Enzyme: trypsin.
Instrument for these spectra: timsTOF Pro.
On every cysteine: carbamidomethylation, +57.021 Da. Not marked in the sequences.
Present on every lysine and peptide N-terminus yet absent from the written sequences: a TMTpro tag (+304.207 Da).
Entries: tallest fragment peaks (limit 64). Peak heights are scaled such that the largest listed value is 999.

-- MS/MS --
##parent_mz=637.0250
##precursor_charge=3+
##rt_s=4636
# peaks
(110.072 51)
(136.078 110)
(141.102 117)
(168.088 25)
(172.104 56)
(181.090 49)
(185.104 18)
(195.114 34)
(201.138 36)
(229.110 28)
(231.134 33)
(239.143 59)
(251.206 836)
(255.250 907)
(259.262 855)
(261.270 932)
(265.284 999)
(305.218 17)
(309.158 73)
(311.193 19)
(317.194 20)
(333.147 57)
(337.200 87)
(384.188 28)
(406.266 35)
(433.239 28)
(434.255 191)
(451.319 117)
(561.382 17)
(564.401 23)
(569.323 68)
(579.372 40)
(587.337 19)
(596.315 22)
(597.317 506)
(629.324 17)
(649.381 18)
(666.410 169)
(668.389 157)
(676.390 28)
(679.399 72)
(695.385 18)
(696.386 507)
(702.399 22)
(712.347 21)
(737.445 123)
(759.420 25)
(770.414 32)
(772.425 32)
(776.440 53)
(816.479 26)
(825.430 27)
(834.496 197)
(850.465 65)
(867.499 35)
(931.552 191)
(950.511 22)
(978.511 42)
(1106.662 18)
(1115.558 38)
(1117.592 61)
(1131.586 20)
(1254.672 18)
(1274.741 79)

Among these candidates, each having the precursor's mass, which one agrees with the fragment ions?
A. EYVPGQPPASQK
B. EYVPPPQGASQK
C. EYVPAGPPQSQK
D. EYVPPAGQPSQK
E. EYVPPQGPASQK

The peptide is EYVPGQPPASQK (A).

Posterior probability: 0.99
Assignments: 136.078 -> Imm-Y, 384.188 -> internal PASQ, 406.266 -> a1, 434.255 -> b1, 451.319 -> y1, 569.323 -> a2, 579.372 -> y2, 597.317 -> b2, 649.381 -> y3-NH3, 666.410 -> y3, 668.389 -> a3, 696.386 -> b3, 737.445 -> y4, 816.479 -> y5-H2O, 834.496 -> y5, 850.465 -> b5, 931.552 -> y6, 978.511 -> b6